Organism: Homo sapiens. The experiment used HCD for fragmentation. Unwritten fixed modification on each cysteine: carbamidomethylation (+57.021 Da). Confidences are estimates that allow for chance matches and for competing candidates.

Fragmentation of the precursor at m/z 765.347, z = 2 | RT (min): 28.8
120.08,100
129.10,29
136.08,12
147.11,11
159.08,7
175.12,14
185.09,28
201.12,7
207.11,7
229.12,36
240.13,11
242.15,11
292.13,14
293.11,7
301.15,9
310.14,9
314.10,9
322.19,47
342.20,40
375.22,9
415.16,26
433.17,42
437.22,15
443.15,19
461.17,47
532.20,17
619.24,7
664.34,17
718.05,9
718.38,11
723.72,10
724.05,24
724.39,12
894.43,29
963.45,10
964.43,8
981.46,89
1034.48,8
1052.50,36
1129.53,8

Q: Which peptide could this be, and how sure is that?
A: {"QDSFASETNLDFR": "99%"}

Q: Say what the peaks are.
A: 120.08 = immonium F, 159.08 = internal AS, 175.12 = y1, 201.12 = internal LD-CO, 229.12 = internal LD, 314.10 = b3-NH3, 322.19 = y2, 437.22 = y3, 461.17 = b4-NH3, 532.20 = b5-NH3, 664.34 = y5, 894.43 = y7, 963.45 = y8-H2O, 964.43 = y8-NH3, 981.46 = y8, 1034.48 = y9-H2O, 1052.50 = y9

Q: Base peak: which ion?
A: The annotation at m/z 120.08 is immonium F, which stands for the immonium ion of phenylalanine.

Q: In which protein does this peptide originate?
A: Nuclear pore complex protein Nup205 (NUP205, Q92621), residues 1937 to 1949.